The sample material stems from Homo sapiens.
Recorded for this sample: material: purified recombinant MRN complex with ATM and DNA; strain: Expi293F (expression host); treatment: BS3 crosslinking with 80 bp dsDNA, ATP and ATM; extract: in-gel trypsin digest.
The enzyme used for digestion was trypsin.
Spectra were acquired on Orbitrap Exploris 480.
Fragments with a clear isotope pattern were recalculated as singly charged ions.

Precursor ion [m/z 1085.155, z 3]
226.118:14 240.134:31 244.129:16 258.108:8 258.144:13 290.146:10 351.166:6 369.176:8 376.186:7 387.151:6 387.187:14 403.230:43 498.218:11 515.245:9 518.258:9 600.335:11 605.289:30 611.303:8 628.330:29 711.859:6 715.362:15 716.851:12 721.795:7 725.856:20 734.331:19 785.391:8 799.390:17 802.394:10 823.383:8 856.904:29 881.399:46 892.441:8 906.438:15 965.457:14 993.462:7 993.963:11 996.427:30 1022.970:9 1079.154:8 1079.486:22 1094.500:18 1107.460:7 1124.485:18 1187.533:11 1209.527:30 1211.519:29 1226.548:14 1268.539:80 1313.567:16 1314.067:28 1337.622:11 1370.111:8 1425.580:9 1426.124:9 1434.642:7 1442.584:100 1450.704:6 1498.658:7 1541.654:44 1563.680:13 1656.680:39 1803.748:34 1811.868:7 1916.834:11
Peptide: KEEQLSSYEDKLFDVC(pam)GSQDFESDLDR (90%)
Chemical formula: C138H209N35O54S; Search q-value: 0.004; Source protein: DNA repair protein RAD50 (RAD50, Q92878); Residues: 618-644; Protein's organism: Homo sapiens; Stretches of unproven order: K1-E2, D26-R27
Marked peaks:
| m/z | ion |
|---|---|
| 240.134 | b2-H2O |
| 244.129 | int DK |
| 258.108 | int EQ |
| 258.144 | b2 |
| 290.146 | y2 |
| 369.176 | b3-H2O |
| 376.186 | int LFD |
| 387.151 | int EEQ |
| 387.187 | b3 |
| 403.230 | y3 |
| 498.218 | b4-NH3 |
| 515.245 | b4 |
| 518.258 | y4 |
| 600.335 | a5 |
| 605.289 | y5 |
| 611.303 | b5-NH3 |
| 628.330 | b5 |
| 715.362 | b6 |
| 716.851 | b12-H2O(2+) |
| 721.795 | y12(2+) |
| 725.856 | b12(2+) |
| 734.331 | y6 |
| 799.390 | b13(2+) |
| 802.394 | b7 |
| 856.904 | b14(2+) |
| 881.399 | y7 |
| 906.438 | b15(2+) |
| 965.457 | b8 |
| 993.462 | b16(2+) |
| 993.963 | b16(2+) isotope |
| 996.427 | y8 |
| 1022.970 | y17(2+) |
| 1079.154 | p-H2O(3+) |
| 1079.486 | p-NH3(3+) |
| 1094.500 | b9 |
| 1107.460 | y9-NH3 |
| 1124.485 | y9 |
| 1209.527 | b10 |
| 1211.519 | y10 |
| 1268.539 | y11 |
| 1313.567 | y22(2+) |
| 1314.067 | y22(2+) isotope |
| 1337.622 | b11 |
| 1370.111 | y23(2+) |
| 1426.124 | b24(2+) |
| 1442.584 | y12 |
| 1450.704 | b12 |
| 1498.658 | y25(2+) |
| 1541.654 | y13 |
| 1656.680 | y14 |
| 1803.748 | y15 |
| 1811.868 | b15 |
| 1916.834 | y16 |